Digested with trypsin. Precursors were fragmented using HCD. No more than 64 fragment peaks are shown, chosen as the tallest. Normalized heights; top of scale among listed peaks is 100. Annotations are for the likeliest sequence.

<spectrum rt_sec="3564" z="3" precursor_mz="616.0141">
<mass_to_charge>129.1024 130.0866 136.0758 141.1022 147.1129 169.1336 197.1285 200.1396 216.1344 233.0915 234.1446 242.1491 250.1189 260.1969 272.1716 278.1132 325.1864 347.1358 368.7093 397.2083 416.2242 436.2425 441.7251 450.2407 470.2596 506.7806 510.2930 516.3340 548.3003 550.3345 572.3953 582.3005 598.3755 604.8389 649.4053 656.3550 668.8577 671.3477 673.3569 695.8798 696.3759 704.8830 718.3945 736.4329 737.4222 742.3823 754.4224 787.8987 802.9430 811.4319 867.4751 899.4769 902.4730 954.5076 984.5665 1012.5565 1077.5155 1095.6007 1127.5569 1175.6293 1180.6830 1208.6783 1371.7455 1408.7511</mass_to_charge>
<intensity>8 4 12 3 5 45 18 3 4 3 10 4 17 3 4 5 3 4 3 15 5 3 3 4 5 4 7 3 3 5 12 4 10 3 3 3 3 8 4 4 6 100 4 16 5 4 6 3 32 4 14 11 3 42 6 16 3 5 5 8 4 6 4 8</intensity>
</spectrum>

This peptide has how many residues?
17 residues.

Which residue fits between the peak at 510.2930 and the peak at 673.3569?
They sit 163.0639 apart, and that matches tyrosine (Y) (residue mass 163.0633).

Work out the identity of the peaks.
ion	m/z
y12^2	704.8830
y14^2	802.9430
y3	397.2083
imm Y	136.0758
y2	234.1446
y1-18	129.1024
y12	1408.7511
y4	510.2930
y13^2	754.4224
y12-17^2	696.3759
y1	147.1129
b3	242.1491
y5	673.3569
y1-17	130.0866
y2-18	216.1344
y12-18^2	695.8798
int(PNL)	325.1864
y11^2	656.3550

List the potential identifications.
1) AGIPVPGRTPNLYIYSK, probability 0.99
Looks chimeric with: NYSMSVYLVR, charge 2, m/z 616.31; its peaks: b2 278.1132, y4 550.3345, y5 649.4053, y6 736.4329, y7 867.4751, y8 954.5076